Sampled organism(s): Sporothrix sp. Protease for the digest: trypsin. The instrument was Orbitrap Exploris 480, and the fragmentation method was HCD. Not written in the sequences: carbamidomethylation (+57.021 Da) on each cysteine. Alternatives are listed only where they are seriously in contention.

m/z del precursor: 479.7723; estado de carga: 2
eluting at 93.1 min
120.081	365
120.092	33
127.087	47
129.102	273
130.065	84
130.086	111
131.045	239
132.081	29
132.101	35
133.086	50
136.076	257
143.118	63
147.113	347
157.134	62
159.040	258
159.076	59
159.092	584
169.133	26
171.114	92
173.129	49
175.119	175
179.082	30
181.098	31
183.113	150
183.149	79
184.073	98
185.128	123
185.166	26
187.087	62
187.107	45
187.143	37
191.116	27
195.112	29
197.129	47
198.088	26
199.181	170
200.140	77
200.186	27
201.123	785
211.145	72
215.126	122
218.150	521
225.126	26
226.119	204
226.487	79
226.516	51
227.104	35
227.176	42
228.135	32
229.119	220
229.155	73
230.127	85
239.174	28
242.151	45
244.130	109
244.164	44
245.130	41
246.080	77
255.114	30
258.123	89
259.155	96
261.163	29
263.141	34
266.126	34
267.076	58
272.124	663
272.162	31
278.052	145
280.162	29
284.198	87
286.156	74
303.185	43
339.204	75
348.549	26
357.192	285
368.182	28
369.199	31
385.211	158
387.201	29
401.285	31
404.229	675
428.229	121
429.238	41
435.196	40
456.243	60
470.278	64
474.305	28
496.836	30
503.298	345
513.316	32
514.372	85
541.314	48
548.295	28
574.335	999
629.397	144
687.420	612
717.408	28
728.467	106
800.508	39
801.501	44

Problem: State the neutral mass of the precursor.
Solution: By the relation M = (m/z − 1.00728) × 2, M is 957.530 Da.

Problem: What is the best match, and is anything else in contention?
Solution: (carb)-DLLAVWAK, 0.90

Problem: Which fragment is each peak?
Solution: 129.102 [y1-H2O]; 130.086 [y1-NH3]; 131.045 [a1]; 143.118 [int. AV-CO]; 147.113 [y1]; 157.134 [int. LA-CO]; 159.040 [b1]; 159.092 [W immonium]; 171.114 [int. AV]; 185.128 [int. LA]; 199.181 [int. LL-CO]; 200.140 [y2-H2O]; 200.186 [int. LL-CO 13C]; 201.123 [y2-NH3]; 218.150 [y2]; 227.176 [int. LL]; 230.127 [int. WA-CO]; 244.130 [a2]; 258.123 [int. WA]; 272.124 [b2]; 284.198 [int. LAV]; 286.156 [int. VW]; 357.192 [int. AVW]; 385.211 [b3]; 387.201 [y3-NH3]; 404.229 [y3]; 428.229 [int. AVWA]; 456.243 [b4]; 470.278 [int. LAVW]; 503.298 [y4]; 574.335 [y5]; 687.420 [y6]; 800.508 [y7]